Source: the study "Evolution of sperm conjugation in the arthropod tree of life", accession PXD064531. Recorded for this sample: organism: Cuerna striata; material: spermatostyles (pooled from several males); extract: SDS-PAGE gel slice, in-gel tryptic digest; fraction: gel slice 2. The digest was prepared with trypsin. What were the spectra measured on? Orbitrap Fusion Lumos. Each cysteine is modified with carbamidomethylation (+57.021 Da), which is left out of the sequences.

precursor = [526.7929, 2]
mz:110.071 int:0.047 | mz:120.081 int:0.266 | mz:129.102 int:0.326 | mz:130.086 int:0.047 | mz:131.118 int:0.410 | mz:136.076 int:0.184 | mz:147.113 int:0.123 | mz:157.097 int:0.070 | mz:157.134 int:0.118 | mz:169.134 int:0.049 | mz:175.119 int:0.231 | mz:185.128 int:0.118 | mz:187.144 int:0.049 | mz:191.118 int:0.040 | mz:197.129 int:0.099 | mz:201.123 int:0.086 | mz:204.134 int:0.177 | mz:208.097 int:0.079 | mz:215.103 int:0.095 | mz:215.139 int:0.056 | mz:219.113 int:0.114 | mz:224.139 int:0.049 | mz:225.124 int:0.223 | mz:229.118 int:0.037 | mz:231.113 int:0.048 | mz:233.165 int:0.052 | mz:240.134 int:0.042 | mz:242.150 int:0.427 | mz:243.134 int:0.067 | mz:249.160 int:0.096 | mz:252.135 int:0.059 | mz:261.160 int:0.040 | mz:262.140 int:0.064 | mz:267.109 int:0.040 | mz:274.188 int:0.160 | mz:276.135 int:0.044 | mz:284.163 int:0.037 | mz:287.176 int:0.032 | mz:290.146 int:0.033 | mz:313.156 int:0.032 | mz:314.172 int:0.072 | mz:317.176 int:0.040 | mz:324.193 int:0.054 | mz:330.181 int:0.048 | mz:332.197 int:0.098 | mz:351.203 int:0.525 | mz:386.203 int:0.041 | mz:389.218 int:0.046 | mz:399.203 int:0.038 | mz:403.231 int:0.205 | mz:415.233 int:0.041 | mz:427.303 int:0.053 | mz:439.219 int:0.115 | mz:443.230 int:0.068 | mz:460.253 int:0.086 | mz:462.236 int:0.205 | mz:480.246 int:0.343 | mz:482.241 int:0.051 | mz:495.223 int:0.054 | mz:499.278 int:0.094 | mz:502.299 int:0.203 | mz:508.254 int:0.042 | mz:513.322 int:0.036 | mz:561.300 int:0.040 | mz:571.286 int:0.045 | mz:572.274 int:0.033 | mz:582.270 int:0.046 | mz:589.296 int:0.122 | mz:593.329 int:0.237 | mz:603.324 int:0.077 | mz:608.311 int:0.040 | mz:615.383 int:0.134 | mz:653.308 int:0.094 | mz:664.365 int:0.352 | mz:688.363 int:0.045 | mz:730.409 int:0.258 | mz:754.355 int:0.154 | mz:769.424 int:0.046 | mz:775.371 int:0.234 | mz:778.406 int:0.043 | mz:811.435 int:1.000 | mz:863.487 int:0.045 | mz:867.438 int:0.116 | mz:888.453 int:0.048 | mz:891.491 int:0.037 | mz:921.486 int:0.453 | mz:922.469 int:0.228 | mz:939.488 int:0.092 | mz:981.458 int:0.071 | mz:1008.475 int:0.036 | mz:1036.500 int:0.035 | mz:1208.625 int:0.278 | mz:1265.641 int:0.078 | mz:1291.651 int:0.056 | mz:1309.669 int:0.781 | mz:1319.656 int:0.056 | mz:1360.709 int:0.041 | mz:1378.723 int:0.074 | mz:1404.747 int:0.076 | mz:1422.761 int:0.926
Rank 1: LQFAIEFGK
Confidence in the match: confident, 99%
Modifications: none
Chemical formula: C51H77N11O13
Calculated mass: 1051.5702 Da
Precursor error: +1.0 ppm
Explained intensity: 41%
From protein: Pyruvate kinase C-terminal domain-containing protein (g.37664, A0A1B6GRS4)
Measured neutral mass: 1051.571 Da
Residues whose order the peaks leave open: none
Annotation: 147.113 y1, 204.134 y2, 351.203 y3, 480.246 y4, 593.329 y5, 664.365 y6, 811.435 y7, 939.488 y8, 242.150 b2, 389.218 b3, 460.253 b4, 129.102 y1-H2O, 130.086 y1-NH3, 462.236 y4-H2O, 921.486 y8-H2O, 922.469 y8-NH3, 224.139 b2-H2O, 225.124 b2-NH3, 443.230 b4-NH3, 888.453 b8-H2O, 314.172 int AIE, 332.197 int FAI, 120.081 immonium F
Looks chimeric with: ALLTAMFER, 2+, precursor 526.28. Ions: 175.119 y1, 185.128 b2, 582.270 y4, 653.308 y5, 754.355 y6, 867.438 y7